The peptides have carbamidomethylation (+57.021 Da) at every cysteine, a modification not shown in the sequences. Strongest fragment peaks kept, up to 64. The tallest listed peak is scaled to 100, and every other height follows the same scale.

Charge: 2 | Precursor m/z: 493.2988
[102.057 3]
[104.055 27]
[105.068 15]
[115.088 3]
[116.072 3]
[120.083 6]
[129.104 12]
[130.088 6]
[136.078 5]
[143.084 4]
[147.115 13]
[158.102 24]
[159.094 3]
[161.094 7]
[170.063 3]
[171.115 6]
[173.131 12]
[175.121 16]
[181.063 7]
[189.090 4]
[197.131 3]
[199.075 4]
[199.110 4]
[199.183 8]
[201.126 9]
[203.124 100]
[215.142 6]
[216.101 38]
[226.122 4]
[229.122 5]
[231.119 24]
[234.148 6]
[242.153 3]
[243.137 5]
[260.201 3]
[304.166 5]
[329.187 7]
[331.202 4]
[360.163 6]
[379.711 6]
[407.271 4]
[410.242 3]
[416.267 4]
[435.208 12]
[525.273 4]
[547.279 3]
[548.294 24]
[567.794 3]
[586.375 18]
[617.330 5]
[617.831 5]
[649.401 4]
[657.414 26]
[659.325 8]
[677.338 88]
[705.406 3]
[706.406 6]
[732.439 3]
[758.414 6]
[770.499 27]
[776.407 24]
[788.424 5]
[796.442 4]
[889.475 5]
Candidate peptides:
1. SQLAGIIQR [99%]
Chemical formula: C42H76N14O13; Precursor error: +11.6 ppm; Share of listed intensity explained: 20%; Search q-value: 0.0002; From protein: DUF1797 domain-containing protein (ykuJ, A0A1D2KYE3); Position in protein: 2-10; Observed mass: 984.583 Da
Ions assigned: b2 at 216.101 | y7 at 770.499 | y6 at 657.414 | y5 at 586.375 | y1 at 175.121 | b3 at 329.187 | b2-NH3 at 199.075 | y3 at 416.267

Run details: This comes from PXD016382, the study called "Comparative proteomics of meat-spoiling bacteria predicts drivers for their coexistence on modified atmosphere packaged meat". Recorded for this sample: material: bacterial cells; medium: meat simulation medium; time: exponential growth phase. For digestion, trypsin was used. Recorded with HCD fragmentation (instrument: Q Exactive HF-X).